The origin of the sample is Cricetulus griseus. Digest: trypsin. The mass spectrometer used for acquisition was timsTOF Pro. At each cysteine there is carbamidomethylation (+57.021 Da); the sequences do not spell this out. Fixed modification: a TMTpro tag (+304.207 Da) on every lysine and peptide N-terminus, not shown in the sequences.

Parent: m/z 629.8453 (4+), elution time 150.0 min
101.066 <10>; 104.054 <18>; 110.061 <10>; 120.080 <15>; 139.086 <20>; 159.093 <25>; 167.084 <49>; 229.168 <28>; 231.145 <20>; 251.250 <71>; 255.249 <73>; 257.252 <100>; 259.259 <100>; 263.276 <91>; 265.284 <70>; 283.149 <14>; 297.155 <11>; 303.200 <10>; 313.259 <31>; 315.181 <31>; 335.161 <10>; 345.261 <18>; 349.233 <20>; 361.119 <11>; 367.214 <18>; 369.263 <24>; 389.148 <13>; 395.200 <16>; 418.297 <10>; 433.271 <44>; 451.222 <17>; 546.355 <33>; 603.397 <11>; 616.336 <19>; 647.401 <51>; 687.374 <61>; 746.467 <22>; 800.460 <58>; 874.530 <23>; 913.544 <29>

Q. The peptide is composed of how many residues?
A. The peptide has 19 residues.

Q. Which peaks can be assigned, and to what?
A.
- y5, 616.336
- y6, 687.374
- y7, 800.460
- y8, 913.544
- b1, 433.271
- b2, 546.355
- b3, 647.401
- b4, 746.467
- b5, 874.530
- imm. M, 104.054

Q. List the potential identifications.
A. QLTVQMMQNPQILAALQER
Assignment confidence: almost certain

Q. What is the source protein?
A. Nucleosome assembly protein 1-like 1 isoform 1 (H671_1g2981, A0A061IHW7), residues 78 to 96; number of other genes with the same peptide: 3.

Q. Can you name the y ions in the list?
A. y5, y6, y7 and y8.

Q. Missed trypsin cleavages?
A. None.